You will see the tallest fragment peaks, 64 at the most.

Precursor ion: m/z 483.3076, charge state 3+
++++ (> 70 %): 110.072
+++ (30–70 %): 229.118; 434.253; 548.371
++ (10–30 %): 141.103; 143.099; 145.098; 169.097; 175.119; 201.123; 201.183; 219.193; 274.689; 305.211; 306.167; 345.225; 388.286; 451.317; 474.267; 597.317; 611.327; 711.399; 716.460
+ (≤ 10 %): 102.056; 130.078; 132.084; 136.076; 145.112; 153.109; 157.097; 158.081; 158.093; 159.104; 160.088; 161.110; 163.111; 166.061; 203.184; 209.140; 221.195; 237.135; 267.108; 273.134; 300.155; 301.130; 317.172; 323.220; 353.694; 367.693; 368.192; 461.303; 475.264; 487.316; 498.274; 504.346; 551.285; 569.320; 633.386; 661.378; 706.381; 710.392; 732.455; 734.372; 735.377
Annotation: 548.37: y2; 229.12: b2; 274.69: y2++; 305.21: cleaved tag; 201.12: a2; 716.46: y4; 451.32: y1; 300.16: b3; 633.39: int(EAK[iTRAQ8plex]); 732.46: b4; 102.06: imm E
Peptide candidates:
- VEAK[iTRAQ8plex]PAPK[iTRAQ8plex] - highly likely
Cleavages seen: 5 of 7
Protein's organism: Penaeus vannamei

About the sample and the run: Derived from Penaeus vannamei. Recorded for this sample: material: hepatopancreas; treatment: white spot syndrome virus infection; time: 12 h post infection. Protease used: trypsin. Instrument of acquisition: Q Exactive HF.